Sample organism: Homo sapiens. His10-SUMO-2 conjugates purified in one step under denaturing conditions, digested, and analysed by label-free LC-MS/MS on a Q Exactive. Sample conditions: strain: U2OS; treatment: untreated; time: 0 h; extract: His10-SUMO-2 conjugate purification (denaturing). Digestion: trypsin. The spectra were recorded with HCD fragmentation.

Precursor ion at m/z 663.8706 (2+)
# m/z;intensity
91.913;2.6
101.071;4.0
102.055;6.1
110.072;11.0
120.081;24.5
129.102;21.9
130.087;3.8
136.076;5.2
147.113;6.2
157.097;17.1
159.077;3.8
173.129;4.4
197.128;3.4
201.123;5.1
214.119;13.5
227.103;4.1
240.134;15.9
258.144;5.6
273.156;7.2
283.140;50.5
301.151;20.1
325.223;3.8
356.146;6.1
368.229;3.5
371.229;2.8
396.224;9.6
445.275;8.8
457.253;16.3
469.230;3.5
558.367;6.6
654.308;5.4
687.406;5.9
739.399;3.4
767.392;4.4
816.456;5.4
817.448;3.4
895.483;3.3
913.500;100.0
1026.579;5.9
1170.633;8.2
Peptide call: [+43.0058]-LGSLPEEIGQLK
Assignment confidence: very high
Modified residues: carbamylation on the N-terminus; Elemental formula: C58H99N15O20; Theoretical neutral mass: 1325.7191 Da; Matched intensity: 84%; Neutral mass: 1325.727 Da; Stretches of unproven order: G9-L11
Annotation: [(147.113, "y1"), (445.275, "y4"), (558.367, "y5"), (687.406, "y6"), (816.456, "y7"), (913.500, "y8"), (457.253, "y8²⁺"), (1026.579, "y9"), (1170.633, "y11"), (157.097, "b1"), (214.119, "b2"), (301.151, "b3"), (130.087, "y1-NH3"), (371.229, "y3-NH3"), (895.483, "y8-H2O"), (283.140, "b3-H2O"), (396.224, "b4-H2O"), (129.102, "a1"), (273.156, "a3"), (173.129, "internal SL-CO"), (201.123, "internal SL"), (227.103, "internal PE"), (240.134, "internal GSL-H2O"), (258.144, "internal GSL"), (356.146, "internal PEE"), (469.230, "internal LPEE"), (654.308, "internal PEEIGQ"), (101.071, "Imm-Q"), (102.055, "Imm-E")]